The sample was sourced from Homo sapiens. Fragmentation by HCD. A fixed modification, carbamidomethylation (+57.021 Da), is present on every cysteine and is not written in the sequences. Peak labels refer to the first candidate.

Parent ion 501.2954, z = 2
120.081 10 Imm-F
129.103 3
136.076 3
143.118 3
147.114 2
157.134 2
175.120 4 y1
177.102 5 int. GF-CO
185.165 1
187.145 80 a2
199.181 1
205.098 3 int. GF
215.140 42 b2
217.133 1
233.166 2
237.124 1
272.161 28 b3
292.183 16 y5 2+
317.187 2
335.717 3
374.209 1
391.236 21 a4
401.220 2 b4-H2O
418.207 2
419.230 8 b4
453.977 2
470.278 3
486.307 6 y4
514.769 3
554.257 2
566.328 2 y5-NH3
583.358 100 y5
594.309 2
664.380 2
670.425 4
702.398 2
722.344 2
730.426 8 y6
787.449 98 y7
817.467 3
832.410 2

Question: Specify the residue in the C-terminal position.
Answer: It is arginine (R).

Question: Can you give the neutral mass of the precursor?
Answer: 1000.576 Da; that is (m/z − 1.00728) times 2.

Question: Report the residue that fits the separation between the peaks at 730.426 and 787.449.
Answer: A difference of 57.023 is observed; it matches glycine (G), residue mass 57.021.

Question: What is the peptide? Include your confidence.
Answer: TLGFPPTIR - 99%

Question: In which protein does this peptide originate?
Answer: Stromelysin-2 (MMP10, P09238), residues 377 to 385.

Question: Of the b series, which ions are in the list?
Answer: b2, b3 and b4.